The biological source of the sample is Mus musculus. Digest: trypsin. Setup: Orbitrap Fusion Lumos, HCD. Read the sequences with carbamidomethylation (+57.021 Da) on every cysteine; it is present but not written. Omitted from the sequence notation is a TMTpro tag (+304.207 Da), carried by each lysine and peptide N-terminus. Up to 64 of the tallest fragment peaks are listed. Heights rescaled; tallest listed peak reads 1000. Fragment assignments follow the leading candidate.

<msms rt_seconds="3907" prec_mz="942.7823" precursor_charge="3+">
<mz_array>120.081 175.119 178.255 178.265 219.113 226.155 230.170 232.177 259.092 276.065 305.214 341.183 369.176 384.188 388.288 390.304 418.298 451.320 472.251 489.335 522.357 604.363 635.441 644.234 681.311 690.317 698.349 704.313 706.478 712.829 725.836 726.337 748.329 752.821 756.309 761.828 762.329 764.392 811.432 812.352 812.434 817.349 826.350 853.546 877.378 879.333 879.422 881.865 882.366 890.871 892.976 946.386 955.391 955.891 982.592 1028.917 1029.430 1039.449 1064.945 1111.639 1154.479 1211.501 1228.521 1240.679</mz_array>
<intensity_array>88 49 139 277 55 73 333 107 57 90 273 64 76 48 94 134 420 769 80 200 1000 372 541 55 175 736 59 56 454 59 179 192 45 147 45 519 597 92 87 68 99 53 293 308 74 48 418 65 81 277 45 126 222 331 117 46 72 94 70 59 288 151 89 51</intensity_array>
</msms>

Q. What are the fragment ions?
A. y1+ (451.320); y2+ (522.357); y3+ (635.441); y4+ (706.478); y5+ (853.546); y6+ (982.592); y7+ (1111.639); y8+ (1240.679); b1+ (418.298); b2+ (489.335); b3+ (604.363); b4+ (764.392); b5+ (879.422); b6+ (1039.449); b7+ (1154.479); b8+ (1211.501); a1+ (390.304); int. FA (219.113); int. EE (259.092); int. DC (276.065); imm F (120.081); cleaved tag (305.214)

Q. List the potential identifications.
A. {"LADCDCDGM(+15.99)LDEEEFALAK": "90%"}